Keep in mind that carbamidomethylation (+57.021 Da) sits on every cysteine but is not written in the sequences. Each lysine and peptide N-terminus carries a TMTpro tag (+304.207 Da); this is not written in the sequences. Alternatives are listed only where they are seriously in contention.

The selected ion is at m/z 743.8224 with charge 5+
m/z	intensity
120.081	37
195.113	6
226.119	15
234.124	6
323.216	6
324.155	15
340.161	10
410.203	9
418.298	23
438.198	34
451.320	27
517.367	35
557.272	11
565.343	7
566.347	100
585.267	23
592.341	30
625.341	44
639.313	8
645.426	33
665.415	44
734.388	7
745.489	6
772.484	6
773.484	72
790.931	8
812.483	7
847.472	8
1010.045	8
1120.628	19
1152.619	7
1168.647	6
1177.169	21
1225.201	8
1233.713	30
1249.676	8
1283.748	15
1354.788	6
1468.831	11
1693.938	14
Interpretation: LVQQPQNASTFINRPALGILPPENFVDK 0.90
Mods: only the fixed ones | Elemental formula: C157[13C]14H274N40[15N]4O47 | Theoretical neutral mass: 3714.0754 Da | Precursor mass error: +0.1 ppm | Matched intensity: 80% | Bond coverage: 12 of 27 | Protein match: 4-aminobutyrate aminotransferase, mitochondrial (Abat, P61922) | Observed mass: 3714.076 Da
Fragment ions: 451.320: y1, 566.347: y2, 665.415: y3, 812.483: y4, 1152.619: y7, 1249.676: y8, 625.341: y8^2, 418.298: b1, 517.367: b2, 645.426: b3, 773.484: b4, 1120.628: b18^2, 1177.169: b19^2, 1233.713: b20^2, 1168.647: b19-17^2, 1225.201: b20-17^2, 745.489: a4, 195.113: internal PP, 226.119: internal QP, 324.155: internal PPE, 340.161: internal PQN, 438.198: internal PPEN, 585.267: internal PPENF, 120.081: imm F

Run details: Source species: Mus musculus. Sample details: extract: streptavidin-enriched biotinylated proteins; fraction: fraction 10. The enzyme used for digestion was trypsin. Fragmentation method: HCD.